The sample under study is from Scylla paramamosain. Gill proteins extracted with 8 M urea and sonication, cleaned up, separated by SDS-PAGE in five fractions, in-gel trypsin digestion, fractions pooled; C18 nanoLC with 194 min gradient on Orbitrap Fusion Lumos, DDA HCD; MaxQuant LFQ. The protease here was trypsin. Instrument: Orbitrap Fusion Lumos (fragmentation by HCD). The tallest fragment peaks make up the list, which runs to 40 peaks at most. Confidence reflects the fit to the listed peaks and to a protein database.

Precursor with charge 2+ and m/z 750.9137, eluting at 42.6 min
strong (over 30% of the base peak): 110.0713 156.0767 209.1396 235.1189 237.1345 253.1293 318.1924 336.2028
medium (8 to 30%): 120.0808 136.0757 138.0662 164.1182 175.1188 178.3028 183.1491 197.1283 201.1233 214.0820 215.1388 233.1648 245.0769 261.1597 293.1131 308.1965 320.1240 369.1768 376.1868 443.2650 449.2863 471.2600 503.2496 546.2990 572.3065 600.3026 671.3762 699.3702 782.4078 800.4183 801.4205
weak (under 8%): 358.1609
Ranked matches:
1. HVVLPPLYEVTPH (moderate)
Assignments: y1 156.0767, y2 253.1293, b2 237.1345, b3 336.2028, b4 449.2863, y1-H2O 138.0662, y2-H2O 235.1189, b3-H2O 318.1924, a2 209.1396, int(VT) 201.1233, int(YE) 293.1131, int(LPP) 308.1965, int(PPLY) 471.2600, int(PLYE) 503.2496, int(PPLYE) 600.3026, int(PPLYEV) 699.3702, Imm-H 110.0713, Imm-Y 136.0757